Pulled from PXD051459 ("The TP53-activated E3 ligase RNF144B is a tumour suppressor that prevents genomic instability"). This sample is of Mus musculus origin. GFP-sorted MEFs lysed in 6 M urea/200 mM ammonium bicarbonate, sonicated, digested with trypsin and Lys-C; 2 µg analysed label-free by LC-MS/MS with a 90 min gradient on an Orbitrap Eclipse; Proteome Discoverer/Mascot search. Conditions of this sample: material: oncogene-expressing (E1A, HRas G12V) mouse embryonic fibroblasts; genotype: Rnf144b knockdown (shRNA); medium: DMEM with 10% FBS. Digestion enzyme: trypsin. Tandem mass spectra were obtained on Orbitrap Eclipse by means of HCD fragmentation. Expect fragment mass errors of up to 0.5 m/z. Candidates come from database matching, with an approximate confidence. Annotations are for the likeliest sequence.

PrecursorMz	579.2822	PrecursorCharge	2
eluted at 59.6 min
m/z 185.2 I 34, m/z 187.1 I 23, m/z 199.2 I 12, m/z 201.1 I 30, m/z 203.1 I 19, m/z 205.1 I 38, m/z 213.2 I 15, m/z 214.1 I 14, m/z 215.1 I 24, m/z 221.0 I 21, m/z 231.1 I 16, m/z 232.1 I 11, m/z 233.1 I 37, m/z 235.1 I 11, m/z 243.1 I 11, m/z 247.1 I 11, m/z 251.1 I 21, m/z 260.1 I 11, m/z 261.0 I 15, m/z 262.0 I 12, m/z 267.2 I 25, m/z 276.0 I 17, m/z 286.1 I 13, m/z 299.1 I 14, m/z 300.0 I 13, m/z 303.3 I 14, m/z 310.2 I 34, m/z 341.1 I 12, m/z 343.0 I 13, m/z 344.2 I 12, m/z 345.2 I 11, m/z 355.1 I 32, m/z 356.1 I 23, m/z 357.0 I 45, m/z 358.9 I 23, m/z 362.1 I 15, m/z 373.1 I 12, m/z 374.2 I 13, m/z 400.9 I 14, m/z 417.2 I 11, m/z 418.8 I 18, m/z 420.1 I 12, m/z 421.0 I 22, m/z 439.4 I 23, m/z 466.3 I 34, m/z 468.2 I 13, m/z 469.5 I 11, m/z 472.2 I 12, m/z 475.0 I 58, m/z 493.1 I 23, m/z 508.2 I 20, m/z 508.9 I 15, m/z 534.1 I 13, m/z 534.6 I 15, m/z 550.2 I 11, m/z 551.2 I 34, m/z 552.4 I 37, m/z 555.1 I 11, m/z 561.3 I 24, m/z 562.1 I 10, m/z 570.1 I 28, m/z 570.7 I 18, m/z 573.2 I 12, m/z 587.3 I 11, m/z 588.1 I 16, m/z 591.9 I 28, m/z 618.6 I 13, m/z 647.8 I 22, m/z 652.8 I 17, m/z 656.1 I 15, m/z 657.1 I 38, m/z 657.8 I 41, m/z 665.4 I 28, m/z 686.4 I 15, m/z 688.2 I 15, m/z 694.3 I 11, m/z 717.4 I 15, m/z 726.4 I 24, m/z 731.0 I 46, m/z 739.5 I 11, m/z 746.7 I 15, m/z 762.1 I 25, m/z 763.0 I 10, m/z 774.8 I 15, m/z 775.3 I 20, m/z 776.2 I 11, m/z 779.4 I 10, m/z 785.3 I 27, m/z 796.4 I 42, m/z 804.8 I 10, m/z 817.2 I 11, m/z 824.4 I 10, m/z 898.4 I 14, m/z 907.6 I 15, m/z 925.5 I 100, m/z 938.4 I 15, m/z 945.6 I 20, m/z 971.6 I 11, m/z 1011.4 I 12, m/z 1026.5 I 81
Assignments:
  310.2 y2 +YK
  552.4 y4 +LE
  665.4 y5 +I
  796.4 y6 +M
  925.5 y7 +E
  1026.5 y8 +T
  233.1 b2 +MT
  362.1 b3 +E
  1011.4 b8
  779.4 y6-NH3
  215.1 b2-H2O
  205.1 a2
Candidate: MTEMILEYK [99%]
PTMs: none; Chemical formula: C51H84N10O16S2; Calculated monoisotopic mass: 1156.5508 Da; Backbone bonds with an ion: 7 of 8; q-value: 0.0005; Stretches of unproven order: L6-E7